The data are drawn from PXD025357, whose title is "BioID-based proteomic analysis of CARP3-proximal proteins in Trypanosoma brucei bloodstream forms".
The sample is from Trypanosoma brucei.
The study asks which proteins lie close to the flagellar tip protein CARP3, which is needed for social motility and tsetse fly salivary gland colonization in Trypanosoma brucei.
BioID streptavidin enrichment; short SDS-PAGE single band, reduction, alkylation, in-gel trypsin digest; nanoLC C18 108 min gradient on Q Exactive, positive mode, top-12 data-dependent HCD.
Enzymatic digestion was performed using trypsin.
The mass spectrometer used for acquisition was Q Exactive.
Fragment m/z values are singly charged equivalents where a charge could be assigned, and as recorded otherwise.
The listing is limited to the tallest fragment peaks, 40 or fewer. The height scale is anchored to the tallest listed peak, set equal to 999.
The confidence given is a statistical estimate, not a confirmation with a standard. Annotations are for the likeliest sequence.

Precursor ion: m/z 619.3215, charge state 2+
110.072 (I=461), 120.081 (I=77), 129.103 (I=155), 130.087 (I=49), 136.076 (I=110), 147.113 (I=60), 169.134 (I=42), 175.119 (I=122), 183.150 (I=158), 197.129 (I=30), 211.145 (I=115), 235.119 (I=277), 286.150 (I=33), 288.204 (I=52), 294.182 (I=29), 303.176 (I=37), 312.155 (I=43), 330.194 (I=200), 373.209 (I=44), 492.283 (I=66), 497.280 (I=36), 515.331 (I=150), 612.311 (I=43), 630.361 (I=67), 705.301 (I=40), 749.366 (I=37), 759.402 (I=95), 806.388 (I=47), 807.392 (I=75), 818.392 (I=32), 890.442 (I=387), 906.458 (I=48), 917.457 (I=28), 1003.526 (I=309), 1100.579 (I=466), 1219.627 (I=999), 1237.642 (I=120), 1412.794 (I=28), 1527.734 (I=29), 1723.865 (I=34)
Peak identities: 175.119 is y1 +R, 303.176 is y2 +Q, 515.331 is y4 +LV, 630.361 is y5 +D, 759.402 is y6 +E, 890.442 is y7 +M, 1003.526 is y8 +L, 1100.579 is y9 +P, 235.119 is b2 +HP, 286.150 is y2-NH3, 330.194 is b3-H2O, 705.301 is b6-H2O, 818.392 is b7-H2O, 917.457 is b8-H2O, 1237.642 is parent, 183.150 is internal PL-CO, 211.145 is internal PL, 110.072 is imm. H
Interpretation: HPLMEDLVQR
Confidence: 99%
Monoisotopic mass: 1236.6285 Da | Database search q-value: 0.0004 | Precursor neutral mass: 1236.628 Da